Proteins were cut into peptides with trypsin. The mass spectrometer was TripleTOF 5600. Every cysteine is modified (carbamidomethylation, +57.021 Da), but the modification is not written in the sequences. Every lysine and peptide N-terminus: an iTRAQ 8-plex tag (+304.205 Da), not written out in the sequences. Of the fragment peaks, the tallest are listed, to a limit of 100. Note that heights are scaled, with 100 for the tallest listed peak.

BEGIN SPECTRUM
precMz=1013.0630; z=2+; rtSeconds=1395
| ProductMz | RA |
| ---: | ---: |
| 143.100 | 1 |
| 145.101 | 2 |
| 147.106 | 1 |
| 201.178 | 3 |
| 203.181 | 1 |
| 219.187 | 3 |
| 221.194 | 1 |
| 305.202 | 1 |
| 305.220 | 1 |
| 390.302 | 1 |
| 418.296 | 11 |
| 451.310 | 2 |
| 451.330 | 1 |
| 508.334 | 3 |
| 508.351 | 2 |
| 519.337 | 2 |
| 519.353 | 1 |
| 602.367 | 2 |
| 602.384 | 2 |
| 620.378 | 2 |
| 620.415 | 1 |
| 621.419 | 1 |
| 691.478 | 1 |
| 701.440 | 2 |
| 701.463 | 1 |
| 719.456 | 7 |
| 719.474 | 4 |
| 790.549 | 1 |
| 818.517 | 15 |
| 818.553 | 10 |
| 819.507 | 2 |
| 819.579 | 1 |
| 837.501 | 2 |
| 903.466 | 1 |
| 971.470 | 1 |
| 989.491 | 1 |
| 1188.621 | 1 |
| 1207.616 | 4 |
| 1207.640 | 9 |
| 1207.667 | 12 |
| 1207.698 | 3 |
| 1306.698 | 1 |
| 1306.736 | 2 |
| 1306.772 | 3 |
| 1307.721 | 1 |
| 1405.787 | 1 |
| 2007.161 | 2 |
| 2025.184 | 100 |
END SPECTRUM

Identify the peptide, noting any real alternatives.
ITTVVPGTDESIGK, 99%

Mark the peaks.
- b5, 818.52
- b1, 418.30
- y9, 1207.64
- b4, 719.46
- y2, 508.33
- b4-H2O, 701.44
- b3, 620.38
- b3-H2O, 602.38
- b2, 519.34
- y5, 837.50
- y1, 451.31
- y3, 621.42
- y11, 1405.79
- a1, 390.30
- y10, 1306.70

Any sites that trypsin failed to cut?
No missed cleavages.